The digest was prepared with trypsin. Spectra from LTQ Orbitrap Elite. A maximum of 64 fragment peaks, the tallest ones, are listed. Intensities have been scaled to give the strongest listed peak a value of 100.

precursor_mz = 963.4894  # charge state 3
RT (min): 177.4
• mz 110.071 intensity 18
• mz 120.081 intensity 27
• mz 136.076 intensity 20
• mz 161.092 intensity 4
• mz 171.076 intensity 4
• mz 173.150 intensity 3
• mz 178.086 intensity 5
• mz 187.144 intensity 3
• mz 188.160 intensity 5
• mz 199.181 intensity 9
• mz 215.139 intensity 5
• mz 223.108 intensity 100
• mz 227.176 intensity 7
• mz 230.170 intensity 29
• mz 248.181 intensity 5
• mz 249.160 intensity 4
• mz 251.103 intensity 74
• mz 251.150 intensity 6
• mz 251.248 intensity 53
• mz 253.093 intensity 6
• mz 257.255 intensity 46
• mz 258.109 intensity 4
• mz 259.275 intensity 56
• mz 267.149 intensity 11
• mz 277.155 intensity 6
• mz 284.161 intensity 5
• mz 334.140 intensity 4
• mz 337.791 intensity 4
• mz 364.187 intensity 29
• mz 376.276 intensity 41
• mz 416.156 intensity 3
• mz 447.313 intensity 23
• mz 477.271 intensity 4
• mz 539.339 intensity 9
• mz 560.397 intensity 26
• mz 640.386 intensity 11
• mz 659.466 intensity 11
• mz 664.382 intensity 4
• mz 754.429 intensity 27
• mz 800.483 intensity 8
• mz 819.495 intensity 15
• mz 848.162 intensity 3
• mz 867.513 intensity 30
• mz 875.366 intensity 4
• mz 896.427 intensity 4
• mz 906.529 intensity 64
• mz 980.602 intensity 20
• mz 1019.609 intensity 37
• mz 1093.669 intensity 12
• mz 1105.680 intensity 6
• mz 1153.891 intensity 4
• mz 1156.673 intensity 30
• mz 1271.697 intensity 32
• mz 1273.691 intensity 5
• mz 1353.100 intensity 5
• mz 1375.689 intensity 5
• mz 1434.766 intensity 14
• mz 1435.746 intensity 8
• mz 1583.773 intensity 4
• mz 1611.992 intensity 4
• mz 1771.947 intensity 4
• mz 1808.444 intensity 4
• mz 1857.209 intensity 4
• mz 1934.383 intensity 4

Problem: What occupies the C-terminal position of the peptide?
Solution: Lysine, K.

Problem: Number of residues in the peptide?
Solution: 24 residues in total.

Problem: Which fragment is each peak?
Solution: 376.276 [y1 +K[TMT6plex]], 447.313 [y2 +A], 560.397 [y3 +L], 659.466 [y4 +V], 819.495 [y5 +C[Carbamidomethyl]], 906.529 [y6 +S], 1019.609 [y7 +L], 1156.673 [y8 +H], 1271.697 [y9 +D], 1434.766 [y10 +Y], 251.103 [b2 +SY], 364.187 [b3 +L], 477.271 [b4 +L], 223.108 [a2], 187.144 [int(LT-CO)], 199.181 [int(LL-CO)], 215.139 [int(LT)], 227.176 [int(LL)], 249.160 [int(YL-CO)], 251.150 [int(HL)], 253.093 [int(DH)], 277.155 [int(YL)], 416.156 [int(YDH)], 110.071 [immonium H], 136.076 [immonium Y], 230.170 [intact tag]

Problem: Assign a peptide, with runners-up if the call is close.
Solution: SYLLTSSTDTGTNLYDHLSC[Carbamidomethyl]VLAK[TMT6plex] (confidence 0.99)

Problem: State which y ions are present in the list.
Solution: y1, y2, y3, y4, y5, y6, y7, y8, y9 and y10.

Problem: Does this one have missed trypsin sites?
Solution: Zero missed sites.

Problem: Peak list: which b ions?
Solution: b2, b3 and b4.